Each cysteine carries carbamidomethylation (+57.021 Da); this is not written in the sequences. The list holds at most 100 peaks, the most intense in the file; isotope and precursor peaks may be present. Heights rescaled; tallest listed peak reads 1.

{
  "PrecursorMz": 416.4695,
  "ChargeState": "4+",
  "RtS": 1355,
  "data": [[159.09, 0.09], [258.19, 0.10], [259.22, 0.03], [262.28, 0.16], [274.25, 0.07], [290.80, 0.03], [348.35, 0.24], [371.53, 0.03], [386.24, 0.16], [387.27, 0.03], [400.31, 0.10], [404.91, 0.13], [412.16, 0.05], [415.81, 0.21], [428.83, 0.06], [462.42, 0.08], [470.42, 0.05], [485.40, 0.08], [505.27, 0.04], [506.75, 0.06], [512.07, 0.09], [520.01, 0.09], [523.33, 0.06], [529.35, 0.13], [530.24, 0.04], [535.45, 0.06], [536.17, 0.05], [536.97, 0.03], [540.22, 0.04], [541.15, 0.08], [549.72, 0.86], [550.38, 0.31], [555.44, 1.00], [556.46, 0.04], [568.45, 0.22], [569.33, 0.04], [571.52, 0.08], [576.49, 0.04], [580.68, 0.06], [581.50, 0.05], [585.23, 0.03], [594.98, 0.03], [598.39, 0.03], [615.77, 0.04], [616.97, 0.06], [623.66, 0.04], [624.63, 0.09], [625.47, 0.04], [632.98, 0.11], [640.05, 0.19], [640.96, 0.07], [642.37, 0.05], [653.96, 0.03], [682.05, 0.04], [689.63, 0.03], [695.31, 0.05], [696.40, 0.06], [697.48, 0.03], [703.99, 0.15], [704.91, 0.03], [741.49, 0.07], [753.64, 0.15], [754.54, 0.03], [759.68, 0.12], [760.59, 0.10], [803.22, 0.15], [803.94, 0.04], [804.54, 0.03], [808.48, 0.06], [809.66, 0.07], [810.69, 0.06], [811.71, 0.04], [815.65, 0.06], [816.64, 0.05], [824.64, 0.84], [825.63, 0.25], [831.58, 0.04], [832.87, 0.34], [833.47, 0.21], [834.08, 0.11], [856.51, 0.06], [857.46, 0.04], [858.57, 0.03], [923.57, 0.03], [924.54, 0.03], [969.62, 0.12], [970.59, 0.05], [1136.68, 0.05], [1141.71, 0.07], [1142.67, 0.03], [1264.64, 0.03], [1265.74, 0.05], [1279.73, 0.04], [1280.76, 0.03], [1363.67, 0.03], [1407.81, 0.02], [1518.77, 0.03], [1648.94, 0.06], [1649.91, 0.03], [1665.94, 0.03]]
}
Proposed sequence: ERPEIVDLDGHQVR, about even or ERPELVDLDGHQVR, about even
The sequence fits with Ile and with Leu.
Labelled peaks (first sequence): 824.64 y7, 825.63 y7 iso1, 258.19 a2, 520.01 y9²⁺, 512.07 b4 or y13³⁺, 274.25 y2, 695.31 b12²⁺, 470.42 y8²⁺, 576.49 y10²⁺, 689.63 y12²⁺

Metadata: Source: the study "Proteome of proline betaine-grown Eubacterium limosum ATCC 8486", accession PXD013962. Organism(s): Eubacterium limosum. Experimental condition: strain: ATCC 8486; material: cells; medium: defined medium with 50 mM proline betaine; treatment: growth substrate proline betaine. Proteolysis was carried out with trypsin. Instrument of acquisition: Orbitrap Fusion. Fragment tolerance: 0.5 m/z.